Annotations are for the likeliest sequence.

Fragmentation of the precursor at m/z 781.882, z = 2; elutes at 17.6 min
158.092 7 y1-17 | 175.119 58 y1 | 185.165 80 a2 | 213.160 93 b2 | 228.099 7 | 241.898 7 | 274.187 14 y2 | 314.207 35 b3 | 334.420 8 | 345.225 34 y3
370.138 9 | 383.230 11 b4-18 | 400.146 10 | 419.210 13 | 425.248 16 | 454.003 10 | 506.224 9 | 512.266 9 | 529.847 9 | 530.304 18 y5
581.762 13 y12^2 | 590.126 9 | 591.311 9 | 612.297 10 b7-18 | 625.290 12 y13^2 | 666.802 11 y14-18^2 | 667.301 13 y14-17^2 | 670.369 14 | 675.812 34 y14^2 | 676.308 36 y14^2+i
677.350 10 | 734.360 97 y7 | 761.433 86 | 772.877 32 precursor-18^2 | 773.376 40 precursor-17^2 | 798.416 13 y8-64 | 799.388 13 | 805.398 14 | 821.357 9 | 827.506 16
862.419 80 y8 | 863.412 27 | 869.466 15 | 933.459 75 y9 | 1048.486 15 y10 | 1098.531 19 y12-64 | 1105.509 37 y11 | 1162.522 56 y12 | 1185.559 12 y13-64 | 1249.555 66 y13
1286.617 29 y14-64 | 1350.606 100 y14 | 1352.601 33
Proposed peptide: VLTSGGDAQGM[Oxidation]NAAVR
Confidence: confident, 99%
Mods: oxidation on M11 | Intensity explained: 76% | Bonds covered: 12 of 15 | Residues whose order the peaks leave open: V1-L2, G10-M11, N12-A13

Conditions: The sample derives from Homo sapiens. Protein amino groups acetylated, ubiquitin removed by USP2 catalytic core, freed lysine amines chemically tagged; ubiquitinated peptides isolated by COFRADIC fractionation; LC-MS/MS on Q Exactive. Sample conditions: run type: fraction series; strain: Jurkat; material: cell lysate; extract: ubiquitinated peptides (COFRADIC enrichment); method: Q Exactive. MS/MS fragmentation: HCD.